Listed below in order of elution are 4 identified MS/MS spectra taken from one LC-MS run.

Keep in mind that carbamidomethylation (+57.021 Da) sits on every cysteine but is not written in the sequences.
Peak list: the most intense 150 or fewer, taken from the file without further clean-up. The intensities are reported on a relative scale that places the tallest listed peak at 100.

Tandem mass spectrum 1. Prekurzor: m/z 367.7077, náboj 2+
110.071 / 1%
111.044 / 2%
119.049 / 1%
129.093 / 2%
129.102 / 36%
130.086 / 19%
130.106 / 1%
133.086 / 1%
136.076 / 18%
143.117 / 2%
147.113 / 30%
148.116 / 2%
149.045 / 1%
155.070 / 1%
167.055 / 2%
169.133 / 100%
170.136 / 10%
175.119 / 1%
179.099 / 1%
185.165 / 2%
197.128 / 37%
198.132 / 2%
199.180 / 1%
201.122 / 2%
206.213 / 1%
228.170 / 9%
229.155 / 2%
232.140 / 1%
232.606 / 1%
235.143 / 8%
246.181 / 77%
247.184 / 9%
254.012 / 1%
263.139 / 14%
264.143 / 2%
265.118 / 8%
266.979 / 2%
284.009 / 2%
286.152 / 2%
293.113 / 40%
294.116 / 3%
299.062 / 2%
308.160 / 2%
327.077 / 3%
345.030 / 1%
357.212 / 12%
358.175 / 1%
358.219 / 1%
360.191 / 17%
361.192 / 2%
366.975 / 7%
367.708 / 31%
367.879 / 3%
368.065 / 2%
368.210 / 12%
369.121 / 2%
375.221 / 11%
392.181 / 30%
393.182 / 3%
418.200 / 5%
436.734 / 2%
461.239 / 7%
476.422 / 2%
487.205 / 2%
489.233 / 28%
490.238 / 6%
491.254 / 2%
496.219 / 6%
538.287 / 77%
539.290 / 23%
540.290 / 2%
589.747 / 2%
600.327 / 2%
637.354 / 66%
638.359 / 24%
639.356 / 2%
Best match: PVYEVK (prob. 98%)
Modified residues: none
Error: -0.3 ppm
Order not fixed by the main ion series: none
Ions assigned:
ion	m/z
y1-H2O+	129.102
y1-NH3+	130.086
y1-H2O+ M+1	130.106
imm. Y	136.076
y1+	147.113
y1+ M+1	148.116
a2+	169.133
a2+ M+1	170.136
b2+	197.128
b2+ M+1	198.132
y2-H2O+	228.170
y2-NH3+	229.155
int(VY-CO)	235.143
y2+	246.181
y2+ M+1	247.184
int(VY)	263.139
int(VY) M+1	264.143
int(YE-CO)	265.118
int(YE)	293.113
int(YE) M+1	294.116
y3-H2O+	357.212
b3+	360.191
b3+ M+1	361.192
precursor++	367.708
precursor++ M+1	368.210
y3+	375.221
int(VYE)	392.181
int(VYE) M+1	393.182
a4+	461.239
b4+	489.233
b4+ M+1	490.238
y4+	538.287
y4+ M+1	539.290
y4+ M+2	540.290
y5+	637.354
y5+ M+1	638.359
y5+ M+2	639.356

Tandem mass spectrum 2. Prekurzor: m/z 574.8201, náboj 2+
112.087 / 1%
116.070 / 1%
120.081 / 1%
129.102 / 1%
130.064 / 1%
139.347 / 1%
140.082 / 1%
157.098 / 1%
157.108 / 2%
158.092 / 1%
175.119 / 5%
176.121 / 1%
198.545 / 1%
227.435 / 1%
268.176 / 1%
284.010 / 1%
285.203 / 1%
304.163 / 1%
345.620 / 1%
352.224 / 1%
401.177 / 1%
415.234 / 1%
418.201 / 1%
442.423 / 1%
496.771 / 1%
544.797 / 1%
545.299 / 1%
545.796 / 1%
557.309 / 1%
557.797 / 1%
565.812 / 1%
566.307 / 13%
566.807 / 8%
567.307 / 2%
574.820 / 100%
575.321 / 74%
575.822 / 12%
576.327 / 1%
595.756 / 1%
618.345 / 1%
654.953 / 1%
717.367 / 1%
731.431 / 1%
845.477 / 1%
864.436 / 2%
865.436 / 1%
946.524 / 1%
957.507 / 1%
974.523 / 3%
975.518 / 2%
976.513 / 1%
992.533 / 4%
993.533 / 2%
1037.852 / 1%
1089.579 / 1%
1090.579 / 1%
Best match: RKFWINER (prob. 99%)
Modified residues: none
Error: +0.5 ppm
Order not fixed by the main ion series: none
Ions assigned:
ion	m/z
imm. R-NH3	112.087
imm. F	120.081
y1-H2O+	157.108
y1-NH3+	158.092
y1+	175.119
y1+ M+1	176.121
b2-NH3+	268.176
b2+	285.203
y2+	304.163
y3-NH3+	401.177
y3+	418.201
y7++	496.771
precursor-H2O++	565.812
precursor-NH3++	566.307
precursor-NH3++ M+1	566.807
precursor-NH3++ M+2	567.307
precursor++	574.820
precursor++ M+1	575.321
precursor++ M+2	575.822
precursor++ M+3	576.327
b4+	618.345
y5+	717.367
b5+	731.431
b6+	845.477
y6+	864.436
y6+ M+1	865.436
a7+	946.524
b7-NH3+	957.507
b7+	974.523
b7+ M+1	975.518
b7+ M+2	976.513
y7+	992.533
y7+ M+1	993.533

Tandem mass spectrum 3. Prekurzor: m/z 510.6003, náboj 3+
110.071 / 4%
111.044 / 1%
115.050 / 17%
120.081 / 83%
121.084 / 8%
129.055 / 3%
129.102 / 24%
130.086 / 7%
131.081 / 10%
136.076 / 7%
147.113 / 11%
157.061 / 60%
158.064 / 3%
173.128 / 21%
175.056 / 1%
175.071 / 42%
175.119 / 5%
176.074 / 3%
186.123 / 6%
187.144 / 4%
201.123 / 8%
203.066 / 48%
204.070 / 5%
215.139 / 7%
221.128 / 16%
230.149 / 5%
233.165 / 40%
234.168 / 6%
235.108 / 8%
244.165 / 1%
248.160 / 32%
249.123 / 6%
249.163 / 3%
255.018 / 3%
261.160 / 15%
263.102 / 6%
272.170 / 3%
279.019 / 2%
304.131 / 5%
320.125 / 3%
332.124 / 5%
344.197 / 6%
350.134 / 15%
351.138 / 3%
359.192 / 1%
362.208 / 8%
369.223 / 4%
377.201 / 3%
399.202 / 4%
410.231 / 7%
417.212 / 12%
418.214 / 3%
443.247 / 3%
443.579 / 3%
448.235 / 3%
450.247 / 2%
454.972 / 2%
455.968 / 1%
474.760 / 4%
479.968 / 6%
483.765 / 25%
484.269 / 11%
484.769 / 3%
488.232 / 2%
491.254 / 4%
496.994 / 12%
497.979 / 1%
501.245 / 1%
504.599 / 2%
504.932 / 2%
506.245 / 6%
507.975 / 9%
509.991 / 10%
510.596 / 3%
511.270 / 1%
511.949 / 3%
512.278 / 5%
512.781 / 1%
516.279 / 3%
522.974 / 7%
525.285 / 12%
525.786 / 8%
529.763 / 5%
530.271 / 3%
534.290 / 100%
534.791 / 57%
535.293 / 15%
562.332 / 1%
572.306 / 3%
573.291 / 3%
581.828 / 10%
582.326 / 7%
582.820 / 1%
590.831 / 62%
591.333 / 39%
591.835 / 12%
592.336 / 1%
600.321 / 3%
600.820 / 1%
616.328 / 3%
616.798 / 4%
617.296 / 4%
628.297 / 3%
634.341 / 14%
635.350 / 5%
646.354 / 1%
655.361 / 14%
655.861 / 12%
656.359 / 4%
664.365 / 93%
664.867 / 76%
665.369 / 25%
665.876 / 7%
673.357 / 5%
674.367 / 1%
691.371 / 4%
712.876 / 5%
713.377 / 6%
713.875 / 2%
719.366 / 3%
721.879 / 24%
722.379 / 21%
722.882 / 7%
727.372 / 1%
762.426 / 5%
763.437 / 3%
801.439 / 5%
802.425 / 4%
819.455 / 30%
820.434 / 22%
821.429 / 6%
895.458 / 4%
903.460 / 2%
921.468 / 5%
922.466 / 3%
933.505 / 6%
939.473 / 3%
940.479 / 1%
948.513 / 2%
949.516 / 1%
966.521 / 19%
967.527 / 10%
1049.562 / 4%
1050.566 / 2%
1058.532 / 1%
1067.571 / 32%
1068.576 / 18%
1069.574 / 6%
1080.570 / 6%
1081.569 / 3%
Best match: SDFITFGKKEETK (prob. 99%)
Modified residues: none
Error: +1.1 ppm
Order not fixed by the main ion series: G7-K8
Ions assigned:
ion	m/z
imm. F	120.081
imm. F M+1	121.084
y1-H2O+	129.102
y1-NH3+	130.086
y1+	147.113
a2+	175.071
a2+ M+1	176.074
int(GK)	186.123
int(IT-CO)	187.144
b2+	203.066
b2+ M+1	204.070
int(IT)	215.139
int(TF-CO)	221.128
y2-H2O+	230.149
int(FI-CO)	233.165
int(FI-CO) M+1	234.168
int(DF-CO)	235.108
y2+	248.160
int(TF)	249.123
y2+ M+1	249.163
int(FI)	261.160
int(DF)	263.102
b3-H2O+	332.124
int(FIT-H2O)	344.197
b3+	350.134
b3+ M+1	351.138
y3-H2O+	359.192
int(FIT)	362.208
y3+	377.201
y7++	410.231
y11+++	443.247
y11+++ M+1	443.579
y8-H2O++	474.760
y8++	483.765
y8++ M+1	484.269
y8++ M+2	484.769
y4-H2O+	488.232
precursor-H2O+++	504.599
precursor-H2O+++ M+1	504.932
y4+	506.245
precursor+++	510.596
y9-H2O++	525.285
y9-H2O++ M+1	525.786
y9++	534.290
y9++ M+1	534.791
y9++ M+2	535.293
y10-H2O++	581.828
y10-H2O++ M+1	582.326
y10++	590.831
y10++ M+1	591.333
y10++ M+2	591.835
y10++ M+3	592.336
y5-H2O+	616.328
y5+	634.341
y5+ M+1	635.350
y11-H2O++	655.361
y11-H2O++ M+1	655.861
y11-H2O++ M+2	656.359
y11++	664.365
y11++ M+1	664.867
y11++ M+2	665.369
y11++ M+3	665.876
y12-H2O++	712.876
y12-H2O++ M+1	713.377
y12-H2O++ M+2	713.875
y12++	721.879
y12++ M+1	722.379
y12++ M+2	722.882
y7-H2O+	801.439
y7-NH3+	802.425
y7+	819.455
y8-H2O+	948.513
y8-H2O+ M+1	949.516
y8+	966.521
y8+ M+1	967.527
y9-H2O+	1049.562
y9-H2O+ M+1	1050.566
y9+	1067.571
y9+ M+1	1068.576
y9+ M+2	1069.574

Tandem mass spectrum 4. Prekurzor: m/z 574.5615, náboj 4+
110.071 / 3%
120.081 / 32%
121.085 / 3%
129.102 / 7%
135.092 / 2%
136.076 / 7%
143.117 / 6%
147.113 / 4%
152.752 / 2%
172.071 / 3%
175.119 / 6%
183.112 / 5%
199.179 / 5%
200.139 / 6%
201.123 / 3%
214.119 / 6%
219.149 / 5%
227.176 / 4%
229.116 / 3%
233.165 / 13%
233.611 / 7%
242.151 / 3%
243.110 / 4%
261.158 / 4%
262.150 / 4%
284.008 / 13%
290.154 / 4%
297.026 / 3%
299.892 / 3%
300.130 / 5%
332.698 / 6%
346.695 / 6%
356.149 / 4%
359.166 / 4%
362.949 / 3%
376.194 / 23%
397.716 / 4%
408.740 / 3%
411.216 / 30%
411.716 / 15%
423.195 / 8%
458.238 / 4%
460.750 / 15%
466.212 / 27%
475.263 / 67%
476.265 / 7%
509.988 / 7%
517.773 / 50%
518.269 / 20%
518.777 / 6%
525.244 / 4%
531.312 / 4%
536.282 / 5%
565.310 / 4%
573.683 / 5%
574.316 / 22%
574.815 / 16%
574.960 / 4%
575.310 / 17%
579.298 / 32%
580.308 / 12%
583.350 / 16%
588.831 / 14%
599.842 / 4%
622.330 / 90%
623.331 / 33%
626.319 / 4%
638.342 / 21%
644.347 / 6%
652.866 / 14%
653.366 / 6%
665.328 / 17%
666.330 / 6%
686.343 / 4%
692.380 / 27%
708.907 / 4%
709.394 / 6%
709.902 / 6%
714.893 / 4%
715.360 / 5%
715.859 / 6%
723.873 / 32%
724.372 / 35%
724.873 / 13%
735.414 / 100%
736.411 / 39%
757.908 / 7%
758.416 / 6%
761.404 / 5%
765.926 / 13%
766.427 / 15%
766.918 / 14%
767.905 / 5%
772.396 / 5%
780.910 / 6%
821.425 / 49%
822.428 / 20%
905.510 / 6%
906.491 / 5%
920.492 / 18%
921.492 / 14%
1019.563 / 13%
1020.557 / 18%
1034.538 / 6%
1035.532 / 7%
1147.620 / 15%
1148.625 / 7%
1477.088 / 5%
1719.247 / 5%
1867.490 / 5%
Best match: RHGDLLEVNLQN(+0.98)GILFVNSR (prob. 95%)
Modified residues: deamidation on N12
Error: +1.6 ppm
Order not fixed by the main ion series: R1-D4
Ions assigned:
ion	m/z
imm. H	110.071
imm. F	120.081
imm. F M+1	121.085
y1+	175.119
int(LL-CO)	199.179
int(DL-CO)	201.123
int(VN)	214.119
int(LL)	227.176
int(DL)	229.116
int(LF-CO)	233.165
b4++	233.611
int(LQ)	242.151
int(LF)	261.158
y2+	262.150
b5++	290.154
b6++	346.695
y3-NH3+	359.166
y3+	376.194
b7++	411.216
b7++ M+1	411.716
int(HGDL)	423.195
y4-NH3+	458.238
b8++	460.750
b4+	466.212
y4+	475.263
y4+ M+1	476.265
b9++	517.773
b10-H2O++	565.310
b5+	579.298
y5+	622.330
y5+ M+1	623.331
b11++	638.342
b6+	692.380
b13-H2O++	715.360
b13-NH3++	715.859
b13++	724.372
b13++ M+1	724.873
y6+	735.414
y6+ M+1	736.411
b14-NH3++	772.396
b14++	780.910
b7+	821.425
b7+ M+1	822.428
y8+	905.510
b8+	920.492
b8+ M+1	921.492
b9+	1034.538
b9+ M+1	1035.532
b10+	1147.620
b10+ M+1	1148.625

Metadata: Sampled organism(s): Homo sapiens. The digest was prepared with trypsin. Tandem mass spectra were obtained by HCD.